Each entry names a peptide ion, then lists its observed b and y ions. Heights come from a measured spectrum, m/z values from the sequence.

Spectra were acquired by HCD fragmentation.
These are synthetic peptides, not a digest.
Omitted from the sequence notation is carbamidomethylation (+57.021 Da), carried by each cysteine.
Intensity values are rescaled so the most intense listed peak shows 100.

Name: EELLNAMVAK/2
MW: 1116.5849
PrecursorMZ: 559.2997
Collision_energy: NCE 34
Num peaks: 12
147.113 21 y1
218.150 43 y2
259.092 58 b2
317.218 31 y3
372.177 10 b3
373.715 2 y7++
448.259 24 y4
519.296 38 y5
633.339 100 y6
746.423 67 y7
859.507 36 y8
988.550 3 y9

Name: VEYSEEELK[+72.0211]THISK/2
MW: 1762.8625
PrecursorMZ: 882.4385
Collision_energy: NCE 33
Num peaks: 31
147.113 17 y1
229.118 100 b2
234.145 32 y2
347.229 19 y3
392.182 14 b3
479.214 6 b4
484.288 34 y4
578.814 3 y9++
585.336 49 y5
608.256 3 b5
643.335 4 y10++
686.851 13 y11++
737.299 4 b6
768.383 19 y12++
785.452 42 y6
809.386 3 b13++
832.904 4 y13++
866.341 5 b7
898.536 39 y7
979.425 3 b8
1027.578 36 y8
1156.621 45 y9
1179.542 2 b9
1280.589 1 b10
1285.663 31 y10
1372.695 55 y11
1417.648 3 b11
1530.732 2 b12
1535.759 30 y12
1617.764 2 b13
1664.801 2 y13

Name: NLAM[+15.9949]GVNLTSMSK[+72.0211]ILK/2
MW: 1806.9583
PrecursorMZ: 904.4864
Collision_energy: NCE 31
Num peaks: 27
147.113 25 y1
228.134 91 b2
260.197 22 y2
299.171 76 b3
373.281 23 y3
446.207 24 b4
503.228 19 b5
573.397 26 y4
602.297 33 b6
660.429 27 y5
716.340 4 b7
755.404 4 y13++
790.923 3 y14++
791.470 30 y6
829.424 10 b8
847.465 1 y15++
878.502 34 y7
930.471 12 b9
979.549 66 y8
1092.633 41 y9
1148.544 1 b11
1206.676 100 y10
1305.745 7 y11
1362.766 69 y12
1509.802 15 y13
1548.776 5 b14
1580.839 3 y14

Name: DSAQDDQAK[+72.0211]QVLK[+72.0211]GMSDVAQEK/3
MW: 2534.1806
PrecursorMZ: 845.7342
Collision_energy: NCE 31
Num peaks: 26
147.113 42 y1
203.066 22 b2
276.155 3 y2
345.177 2 y6++
402.162 16 b4
475.251 28 y4
517.189 18 b5
574.320 24 y5
582.782 9 y10++
632.216 1 b6
639.324 2 y11++
776.378 30 y7
831.312 8 b8
880.412 7 b15++
907.419 21 y8
952.493 31 y16++
964.440 100 y9
1031.428 16 b9
1066.494 39 b19++
1067.520 67 y18++
1164.557 14 y10
1210.584 1 y21++
1258.555 17 b11
1277.641 10 y11
1371.639 1 b12
1376.709 3 y12

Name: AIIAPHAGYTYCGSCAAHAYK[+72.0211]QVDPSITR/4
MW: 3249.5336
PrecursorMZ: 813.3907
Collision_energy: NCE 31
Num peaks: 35
175.119 17 y1
185.128 35 b2
276.167 5 y2
287.171 16 y5++
298.213 8 b3
344.685 1 y6++
366.214 1 b8++
369.250 1 b4
389.251 4 y3
476.283 4 y4
498.269 1 b10++
573.336 100 y5
603.361 1 b6
674.398 1 b7
675.357 1 y11++
688.362 23 y6
743.886 4 y12++
779.405 2 y13++
787.431 13 y7
814.923 4 y14++
847.377 3 b16++
894.483 2 b9
915.489 10 y8
961.438 7 y25+++
966.965 6 y17++
995.531 4 b10
1060.506 1 y28+++
1115.605 4 y9
1278.669 5 y10
1318.625 4 b12
1349.706 3 y11
1388.136 1 b25++
1441.653 1 y25++
1486.765 2 y12
1533.714 1 y27++

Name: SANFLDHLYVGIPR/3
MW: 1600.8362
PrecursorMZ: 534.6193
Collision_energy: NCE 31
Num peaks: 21
159.076 79 b2
175.119 100 y1
271.176 11 y5++
272.172 32 y2
273.119 19 b3
385.256 7 y3
442.277 41 y4
477.780 25 y8++
533.272 5 b5
541.346 44 y5
591.835 25 y10++
665.369 20 y11++
704.409 20 y6
714.370 2 b13++
722.391 46 y12++
757.909 3 y13++
817.493 39 y7
898.442 6 b8
954.552 19 y8
1061.505 8 b9
1069.579 9 y9

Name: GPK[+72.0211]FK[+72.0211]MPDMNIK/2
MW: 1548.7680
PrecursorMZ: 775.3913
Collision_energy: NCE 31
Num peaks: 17
147.113 31 y1
155.081 27 b2
260.197 18 y2
355.198 100 b3
374.240 22 y3
502.266 19 b4
505.280 16 y4
523.255 4 b8++
702.382 25 b5
717.360 67 y6
746.881 5 y11++
833.423 10 b6
848.400 45 y7
1048.517 40 y8
1176.543 4 b9
1195.585 31 y9
1395.701 6 y10

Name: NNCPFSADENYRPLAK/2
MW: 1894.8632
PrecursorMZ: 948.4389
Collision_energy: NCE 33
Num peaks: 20
147.113 5 y1
218.150 8 y2
229.093 45 b2
389.124 45 b3
428.287 16 y4
584.388 7 y5
632.320 3 y11++
705.854 5 y12++
747.451 7 y6
754.381 23 y13++
834.396 14 y14++
861.494 12 y7
990.537 30 y8
1105.564 28 y9
1176.601 37 y10
1263.633 50 y11
1410.701 15 y12
1468.591 5 b12
1507.754 100 y13
1667.785 6 y14

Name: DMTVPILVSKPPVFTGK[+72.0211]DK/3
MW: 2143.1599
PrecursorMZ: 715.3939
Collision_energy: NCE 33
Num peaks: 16
147.113 13 y1
247.075 19 b2
262.140 4 y2
348.122 23 b3
530.787 23 y9++
620.325 5 y5
744.427 18 y13++
767.393 5 y6
800.969 8 y14++
849.495 32 y15++
963.515 10 y8
1060.567 100 y9
1188.662 9 y10
1275.694 18 y11
1374.763 12 y12
1487.847 4 y13

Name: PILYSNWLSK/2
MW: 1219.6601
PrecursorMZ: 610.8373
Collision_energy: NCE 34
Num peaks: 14
147.113 11 y1
211.144 91 b2
234.145 23 y2
324.228 18 b3
347.229 16 y3
487.292 4 b4
533.308 15 y4
647.351 12 y5
688.366 4 b6
734.383 35 y6
874.446 4 b7
897.446 57 y7
1010.531 100 y8
1123.615 23 y9

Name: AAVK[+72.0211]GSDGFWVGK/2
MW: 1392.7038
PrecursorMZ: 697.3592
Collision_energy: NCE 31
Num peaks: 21
143.081 24 b2
147.113 30 y1
204.134 50 y2
242.150 33 b3
303.203 22 y3
442.266 13 b4
489.282 30 y4
499.287 1 b5
546.261 4 b10++
576.788 14 y10++
586.320 7 b6
624.306 5 b12++
626.322 19 y11++
636.350 3 y5
693.372 13 y6
701.346 3 b7
808.399 10 y7
952.452 100 y9
1152.568 24 y10
1190.584 3 b11
1247.605 4 b12

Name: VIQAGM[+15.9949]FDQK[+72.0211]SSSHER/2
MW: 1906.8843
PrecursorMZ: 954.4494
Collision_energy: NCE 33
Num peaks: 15
175.119 45 y1
213.160 57 b2
304.162 31 y2
341.218 63 b3
441.220 22 y3
528.253 19 y4
615.284 45 y5
702.317 70 y6
902.433 48 y7
1030.491 100 y8
1145.518 75 y9
1292.587 56 y10
1439.622 19 y11
1496.643 45 y12
1567.681 20 y13

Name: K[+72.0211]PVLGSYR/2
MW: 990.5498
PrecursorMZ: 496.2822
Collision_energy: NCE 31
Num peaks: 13
175.119 52 y1
241.622 1 y4++
298.176 20 b2
396.224 28 y7++
397.245 57 b3
409.226 6 b7++
425.214 3 y3
482.236 44 y4
510.329 4 b4
595.320 60 y5
654.382 1 b6
694.388 75 y6
791.441 100 y7